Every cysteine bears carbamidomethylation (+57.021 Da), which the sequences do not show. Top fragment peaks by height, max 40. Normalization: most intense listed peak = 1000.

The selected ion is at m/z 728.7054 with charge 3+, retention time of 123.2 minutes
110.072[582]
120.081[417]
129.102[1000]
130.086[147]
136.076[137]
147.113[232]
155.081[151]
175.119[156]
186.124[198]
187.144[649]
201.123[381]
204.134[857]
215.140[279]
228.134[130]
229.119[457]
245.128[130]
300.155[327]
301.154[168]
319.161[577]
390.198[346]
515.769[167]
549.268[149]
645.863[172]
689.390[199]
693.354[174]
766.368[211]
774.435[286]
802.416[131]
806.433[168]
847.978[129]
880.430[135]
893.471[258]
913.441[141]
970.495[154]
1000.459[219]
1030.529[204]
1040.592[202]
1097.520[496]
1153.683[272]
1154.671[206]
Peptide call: TKVVDCVVSVPSFFTDVER - very likely
Theoretical neutral mass: 2183.0933 Da; Precursor error: +0.5 ppm; Backbone bonds with an ion: 6 of 18; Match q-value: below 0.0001; Protein match: Uncharacterized protein (DPMN_113168, A0A9D4KHY8); Precursor neutral mass: 2183.094 Da; Stretches of unproven order: T1-V7, V8-V10, F14-E18
Fragment ions:
- imm F, 120.08
- y1, 175.12
- y5-H2O++, 301.15
- y9++, 549.27
- y6, 766.37
- b7, 802.42
- y7, 913.44
- b9-H2O, 970.50
- y8, 1000.46
- y9, 1097.52

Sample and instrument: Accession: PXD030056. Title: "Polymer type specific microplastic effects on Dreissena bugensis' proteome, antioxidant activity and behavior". The sample comes from Dreissena rostriformis bugensis. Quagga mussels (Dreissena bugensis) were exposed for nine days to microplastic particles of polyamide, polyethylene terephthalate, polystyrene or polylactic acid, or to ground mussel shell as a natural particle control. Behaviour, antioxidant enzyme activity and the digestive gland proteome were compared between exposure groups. The sample: material: digestive gland. The digest was prepared with trypsin. MS/MS acquired on Q Exactive HF-X.